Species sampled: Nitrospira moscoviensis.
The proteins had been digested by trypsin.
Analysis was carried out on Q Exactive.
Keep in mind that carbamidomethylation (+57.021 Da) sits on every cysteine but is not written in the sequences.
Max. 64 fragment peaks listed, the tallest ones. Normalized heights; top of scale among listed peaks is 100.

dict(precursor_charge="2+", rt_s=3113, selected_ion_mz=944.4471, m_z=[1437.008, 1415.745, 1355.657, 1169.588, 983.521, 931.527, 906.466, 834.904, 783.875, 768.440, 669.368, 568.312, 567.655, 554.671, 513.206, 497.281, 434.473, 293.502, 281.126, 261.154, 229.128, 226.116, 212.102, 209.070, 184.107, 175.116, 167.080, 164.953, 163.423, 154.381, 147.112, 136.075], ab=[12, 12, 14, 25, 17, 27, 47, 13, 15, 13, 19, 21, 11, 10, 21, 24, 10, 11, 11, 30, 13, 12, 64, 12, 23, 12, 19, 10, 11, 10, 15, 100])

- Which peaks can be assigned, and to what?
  {"y1 +K": 147.112, "y2 +N": 261.154, "y4 +HV": 497.281, "y5 +A": 568.312, "y6 +T": 669.368, "y7 +V": 768.440, "y9 +SQ": 983.521, "y11 +DA": 1169.588, "y12 +W": 1355.657, "y14^2+ +PN": 783.875, "int. PN-28": 184.107, "int. PN": 212.102, "int. PNWD": 513.206, "Imm-Y": 136.075}

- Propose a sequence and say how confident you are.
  {"SAYPNWDASQVTAHVNK": "very strong, 99%"}

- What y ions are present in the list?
  y1, y2, y4, y5, y6, y7, y9, y11, y12 and y14.